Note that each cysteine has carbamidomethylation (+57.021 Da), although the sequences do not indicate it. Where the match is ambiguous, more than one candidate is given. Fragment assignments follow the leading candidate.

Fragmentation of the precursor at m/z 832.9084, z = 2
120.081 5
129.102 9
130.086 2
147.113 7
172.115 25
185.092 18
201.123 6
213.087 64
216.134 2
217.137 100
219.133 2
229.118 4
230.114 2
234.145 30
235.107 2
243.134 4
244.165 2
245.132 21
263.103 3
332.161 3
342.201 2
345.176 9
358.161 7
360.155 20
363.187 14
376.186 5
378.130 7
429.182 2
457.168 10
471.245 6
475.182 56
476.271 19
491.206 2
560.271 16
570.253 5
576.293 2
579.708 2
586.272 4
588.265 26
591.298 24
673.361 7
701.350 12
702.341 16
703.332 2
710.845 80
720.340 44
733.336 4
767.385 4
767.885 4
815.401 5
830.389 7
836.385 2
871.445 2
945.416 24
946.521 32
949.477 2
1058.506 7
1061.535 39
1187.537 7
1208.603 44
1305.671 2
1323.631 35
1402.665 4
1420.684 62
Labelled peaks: imm. F = 120.081 | y1-H2O = 129.102 | y1-NH3 = 130.086 | y1 = 147.113 | int(PD-CO) = 185.092 | int(DL-CO) = 201.123 | int(PD) = 213.087 | y2-H2O = 216.134 | a2 = 217.137 | int(DL) = 229.118 | y2 = 234.145 | int(DF-CO) = 235.107 | int(LE) = 243.134 | b2 = 245.132 | int(DF) = 263.103 | int(DLL) = 342.201 | y3-H2O = 345.176 | int(LED) = 358.161 | int(PDF) = 360.155 | y3 = 363.187 | int(FDL) = 376.186 | int(DFD) = 378.130 | int(DLLE) = 471.245 | int(PDFD) = 475.182 | y4 = 476.271 | b5-H2O = 586.272 | int(PDFDL) = 588.265 | y5 = 591.298 | int(PDFDLL) = 701.350 | y12 2+ = 710.845 | y6 = 720.340 | y13 2+ = 767.385 | y13 2+ isotope = 767.885 | y9 = 1061.535 | y10 = 1208.603 | y11 = 1323.631 | y12-H2O = 1402.665 | y12 = 1420.684
Matches: {"MLPDFDLLEDIESK": 0.99}
Formula: C74H117N15O26S | Calculated mass: 1663.8015 Da | Matched intensity: 81% | Source protein: X-ray repair cross-complementing protein 5 (XRCC5, P13010) | Organism: Homo sapiens

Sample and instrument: Species of origin: Homo sapiens. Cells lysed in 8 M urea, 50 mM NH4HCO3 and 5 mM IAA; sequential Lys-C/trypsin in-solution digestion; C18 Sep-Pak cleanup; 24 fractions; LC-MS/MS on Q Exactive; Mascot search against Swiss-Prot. Recorded for this sample: run type: fraction series; strain: Hep3B; material: cells; health: hepatocellular carcinoma; method: Q Exactive, data-dependent LC-MS/MS; fraction: fraction 6. Fragmentation was carried out by HCD.